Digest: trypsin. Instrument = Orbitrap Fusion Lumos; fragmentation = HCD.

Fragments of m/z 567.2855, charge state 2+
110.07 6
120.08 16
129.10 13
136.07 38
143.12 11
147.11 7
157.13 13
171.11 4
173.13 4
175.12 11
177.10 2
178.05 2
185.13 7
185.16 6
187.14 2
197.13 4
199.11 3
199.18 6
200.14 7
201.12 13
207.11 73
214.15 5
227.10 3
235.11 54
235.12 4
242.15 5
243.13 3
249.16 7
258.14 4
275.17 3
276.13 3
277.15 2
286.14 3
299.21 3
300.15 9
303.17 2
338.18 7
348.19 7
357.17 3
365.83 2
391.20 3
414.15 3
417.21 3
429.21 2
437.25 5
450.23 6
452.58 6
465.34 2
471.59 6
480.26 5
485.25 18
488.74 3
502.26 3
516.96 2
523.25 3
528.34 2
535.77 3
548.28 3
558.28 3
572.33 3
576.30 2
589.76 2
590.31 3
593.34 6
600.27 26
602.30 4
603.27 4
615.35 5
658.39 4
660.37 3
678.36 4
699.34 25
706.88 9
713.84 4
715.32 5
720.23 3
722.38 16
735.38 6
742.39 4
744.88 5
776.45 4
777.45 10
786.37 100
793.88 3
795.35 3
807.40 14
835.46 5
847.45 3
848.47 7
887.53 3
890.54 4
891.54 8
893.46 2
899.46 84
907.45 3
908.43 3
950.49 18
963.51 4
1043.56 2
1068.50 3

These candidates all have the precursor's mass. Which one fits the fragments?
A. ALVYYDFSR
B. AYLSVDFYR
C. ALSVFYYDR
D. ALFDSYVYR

It's B: AYLSVDFYR.

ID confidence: 0.99
What each peak is:
y6 786.37
y7 899.46
a2 207.11
b2 235.11
immonium Y 136.07
y4 600.27
y5 699.34
y3 485.25
immonium F 120.08
internal-LS 201.12
y1 175.12
internal-YL-CO 249.16
y2 338.18
b3 348.19
y7^2 450.23
internal-LS-CO 173.13
y8-NH3^2 523.25
b4-H2O 417.21
precursor-H2O^2 558.28
internal-YL 277.15